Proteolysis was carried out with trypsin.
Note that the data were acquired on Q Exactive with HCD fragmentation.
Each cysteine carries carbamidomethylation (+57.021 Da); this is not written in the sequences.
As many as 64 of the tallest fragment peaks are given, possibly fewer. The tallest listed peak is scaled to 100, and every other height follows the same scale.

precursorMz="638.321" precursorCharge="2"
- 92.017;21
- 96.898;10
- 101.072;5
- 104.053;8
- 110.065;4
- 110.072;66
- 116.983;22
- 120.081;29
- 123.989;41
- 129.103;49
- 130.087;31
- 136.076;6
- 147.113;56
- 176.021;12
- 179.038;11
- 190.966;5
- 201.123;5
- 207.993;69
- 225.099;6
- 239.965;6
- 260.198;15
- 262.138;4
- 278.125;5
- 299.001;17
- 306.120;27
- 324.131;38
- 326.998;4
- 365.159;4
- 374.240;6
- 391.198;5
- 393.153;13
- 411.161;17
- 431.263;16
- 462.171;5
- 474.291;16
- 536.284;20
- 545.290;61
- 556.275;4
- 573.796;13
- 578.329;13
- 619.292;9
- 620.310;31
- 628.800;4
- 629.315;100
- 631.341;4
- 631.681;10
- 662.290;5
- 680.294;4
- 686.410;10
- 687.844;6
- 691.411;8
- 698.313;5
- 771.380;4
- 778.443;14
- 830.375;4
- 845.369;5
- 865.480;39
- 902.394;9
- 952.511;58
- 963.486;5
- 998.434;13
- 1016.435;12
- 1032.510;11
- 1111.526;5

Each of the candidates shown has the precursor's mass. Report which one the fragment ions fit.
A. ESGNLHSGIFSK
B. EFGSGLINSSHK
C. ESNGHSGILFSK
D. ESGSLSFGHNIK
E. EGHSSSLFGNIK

Result: E, EGHSSSLFGNIK. b and y ions that find a matching peak: 2 for A, 2 for B, 2 for C, 6 for D and 17 for E.

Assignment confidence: very high
Ions assigned: 110.072 = imm H | 120.081 = imm F | 129.103 = y1-H2O | 130.087 = y1-NH3 | 147.113 = y1 | 201.123 = int SL | 225.099 = int HS | 260.198 = y2 | 306.120 = b3-H2O | 324.131 = b3 | 374.240 = y3 | 393.153 = b4-H2O | 411.161 = b4 | 431.263 = y4 | 536.284 = y10-H2O^2 | 545.290 = y10^2 | 573.796 = y11^2 | 578.329 = y5 | 629.315 = p-H2O^2 | 680.294 = b7-H2O | 691.411 = y6 | 698.313 = b7 | 778.443 = y7 | 845.369 = b8 | 865.480 = y8 | 902.394 = b9 | 952.511 = y9 | 998.434 = b10-H2O | 1016.435 = b10 | 1111.526 = b11-H2O